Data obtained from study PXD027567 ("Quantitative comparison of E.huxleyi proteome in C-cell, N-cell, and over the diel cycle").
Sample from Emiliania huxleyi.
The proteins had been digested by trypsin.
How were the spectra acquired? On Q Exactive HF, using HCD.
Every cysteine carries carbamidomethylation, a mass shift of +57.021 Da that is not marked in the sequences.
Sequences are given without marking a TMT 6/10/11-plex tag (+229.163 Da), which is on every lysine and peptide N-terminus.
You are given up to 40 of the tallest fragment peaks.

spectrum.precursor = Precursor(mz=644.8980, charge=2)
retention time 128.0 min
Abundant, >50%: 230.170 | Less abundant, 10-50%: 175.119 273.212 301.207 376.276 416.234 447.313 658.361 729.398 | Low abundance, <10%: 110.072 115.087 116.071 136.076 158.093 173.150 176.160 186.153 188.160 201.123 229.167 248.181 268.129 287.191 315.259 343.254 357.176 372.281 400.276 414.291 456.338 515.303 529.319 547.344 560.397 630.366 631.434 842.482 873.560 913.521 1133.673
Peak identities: 230.170 (cleaved tag); 416.234 (b2); 376.276 (y1); 301.207 (b1); 658.361 (b4); 447.313 (y2); 273.212 (a1); 729.398 (b5); 631.434 (y4); 529.319 (b3); 560.397 (y3); 842.482 (b6); 630.366 (a4); 873.560 (y6); 913.521 (b7)
Call: ADLEALAK
P(correct): 99%
Also possible: none in contention
Elemental formula: C52[13C]8H103N11[15N]2O17 | Theoretical neutral mass: 1287.7804 Da | Mass error: +0.8 ppm | Explained intensity: 66% | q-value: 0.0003 | Order not fixed by the main ion series: none